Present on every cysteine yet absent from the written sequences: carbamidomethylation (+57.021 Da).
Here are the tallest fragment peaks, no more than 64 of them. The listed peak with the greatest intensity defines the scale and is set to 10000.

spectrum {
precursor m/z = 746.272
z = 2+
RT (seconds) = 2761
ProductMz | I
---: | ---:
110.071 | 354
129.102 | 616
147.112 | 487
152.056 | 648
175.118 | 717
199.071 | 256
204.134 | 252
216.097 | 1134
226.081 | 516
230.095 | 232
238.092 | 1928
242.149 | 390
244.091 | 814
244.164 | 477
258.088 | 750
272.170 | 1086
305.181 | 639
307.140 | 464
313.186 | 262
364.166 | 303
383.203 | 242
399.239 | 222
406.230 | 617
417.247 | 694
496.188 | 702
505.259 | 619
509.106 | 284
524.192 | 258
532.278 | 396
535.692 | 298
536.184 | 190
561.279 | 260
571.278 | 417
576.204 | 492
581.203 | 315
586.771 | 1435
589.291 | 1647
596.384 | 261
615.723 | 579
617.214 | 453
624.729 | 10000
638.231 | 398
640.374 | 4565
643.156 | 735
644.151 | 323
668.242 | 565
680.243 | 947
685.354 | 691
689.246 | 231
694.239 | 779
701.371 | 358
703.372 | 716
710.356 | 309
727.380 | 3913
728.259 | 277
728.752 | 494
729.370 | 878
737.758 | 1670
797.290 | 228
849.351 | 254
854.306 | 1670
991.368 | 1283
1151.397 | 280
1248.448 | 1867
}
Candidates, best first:
- NEPCHGEGSCGCK (very high)
Modifications: only the fixed ones
Elemental formula: C55H86N20O23S3
Share of listed intensity explained: 48%
Backbone bonds with an ion: 11 of 12
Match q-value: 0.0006
Peptide ends: one end was not made by the enzyme
Fragment annotation:
  110.07 imm(H)
  129.10 y1-H2O
  147.11 y1
  216.10 a2
  226.08 b2-H2O
  230.10 PC-CO internal
  244.09 b2
  258.09 PC internal
  307.14 y2
  364.17 y3
  496.19 y9++
  524.19 y4
  576.20 y10++
  615.72 y11-H2O++
  624.73 y11++
  638.23 b5
  668.24 y6
  680.24 y12-H2O++
  689.25 y12++
  737.76 prec-NH3++
  797.29 y7
  854.31 y8
  991.37 y9
  1151.40 y10
  1248.45 y11

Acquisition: Experimental condition: organism: Synechococcus; treatment: cyanophage infection. The peptides come from proteins digested with trypsin. Spectra were recorded on Q Exactive using HCD fragmentation.